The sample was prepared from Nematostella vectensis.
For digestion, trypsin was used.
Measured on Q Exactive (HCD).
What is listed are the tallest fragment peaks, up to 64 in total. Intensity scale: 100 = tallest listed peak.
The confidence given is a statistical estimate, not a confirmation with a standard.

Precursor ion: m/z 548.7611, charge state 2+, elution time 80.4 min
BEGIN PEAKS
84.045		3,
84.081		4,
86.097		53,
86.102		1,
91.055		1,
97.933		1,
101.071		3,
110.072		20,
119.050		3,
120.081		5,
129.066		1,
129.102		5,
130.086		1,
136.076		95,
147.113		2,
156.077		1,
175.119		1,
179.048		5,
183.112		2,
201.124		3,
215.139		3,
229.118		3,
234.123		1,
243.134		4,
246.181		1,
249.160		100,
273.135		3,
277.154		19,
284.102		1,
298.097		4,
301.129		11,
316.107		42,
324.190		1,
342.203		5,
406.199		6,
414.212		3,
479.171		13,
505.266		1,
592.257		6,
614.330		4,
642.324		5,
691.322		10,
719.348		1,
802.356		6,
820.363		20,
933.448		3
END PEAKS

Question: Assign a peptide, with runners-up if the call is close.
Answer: YIEVLYHC[Carbamidomethyl] (confidence 0.99)

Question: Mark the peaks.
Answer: 84.045 E-H2O immonium | 86.097 L/I immonium | 110.072 H immonium | 136.076 Y immonium | 179.048 y1 | 201.124 int(EV-CO) | 215.139 int(IE-CO) | 229.118 int(EV) | 243.134 int(IE) | 249.160 a2 | 273.135 int(YH-CO) | 277.154 b2 | 298.097 y2-H2O | 301.129 int(YH) | 316.107 y2 | 324.190 int(IEV-H2O) | 342.203 int(IEV) | 406.199 b3 | 414.212 int(LYH) | 479.171 y3 | 505.266 b4 | 592.257 y4 | 691.322 y5 | 802.356 y6-H2O | 820.363 y6 | 933.448 y7

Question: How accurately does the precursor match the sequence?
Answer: Calculated m/z: 548.7602; error: +1.6 ppm.

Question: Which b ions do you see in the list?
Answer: b2, b3 and b4.